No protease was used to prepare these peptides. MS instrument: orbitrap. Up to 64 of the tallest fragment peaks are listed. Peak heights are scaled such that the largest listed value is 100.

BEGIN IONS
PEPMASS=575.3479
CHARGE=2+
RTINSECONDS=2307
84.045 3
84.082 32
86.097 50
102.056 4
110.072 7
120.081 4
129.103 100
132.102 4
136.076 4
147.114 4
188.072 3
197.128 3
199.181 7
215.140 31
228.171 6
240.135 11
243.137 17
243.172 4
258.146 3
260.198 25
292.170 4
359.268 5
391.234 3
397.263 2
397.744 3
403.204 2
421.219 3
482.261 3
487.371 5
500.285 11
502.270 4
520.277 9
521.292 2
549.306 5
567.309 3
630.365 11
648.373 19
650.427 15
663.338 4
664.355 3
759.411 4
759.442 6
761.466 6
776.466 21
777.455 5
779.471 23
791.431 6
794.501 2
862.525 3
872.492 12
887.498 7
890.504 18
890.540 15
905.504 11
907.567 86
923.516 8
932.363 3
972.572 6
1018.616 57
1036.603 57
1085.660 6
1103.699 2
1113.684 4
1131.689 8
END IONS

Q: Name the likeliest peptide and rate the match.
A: LEKEYKVKI
ID confidence: 99%

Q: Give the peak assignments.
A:
imm. E-H2O 84.045
imm. K-NH3 84.082
imm. L/I 86.097
imm. E 102.056
y1 132.102
imm. Y 136.076
a2 215.140
internal-KV 228.171
internal-EK-H2O 240.135
b2 243.137
y2-NH3 243.172
internal-EK 258.146
y2 260.198
y3 359.268
internal-YKV 391.234
b4-H2O 482.261
internal-EYKV 520.277
internal-KEYK 549.306
y5 650.427
b5 663.338
y6-H2O 761.466
y6 779.471
b6 791.431
b7-H2O 872.492
b7 890.504
y7-NH3 890.540
y7 907.567
y8 1036.603

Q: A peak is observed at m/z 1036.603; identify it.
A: Identity of m/z 1036.603: y8 - the last 8 residues (EKEYKVKI), charge 1+.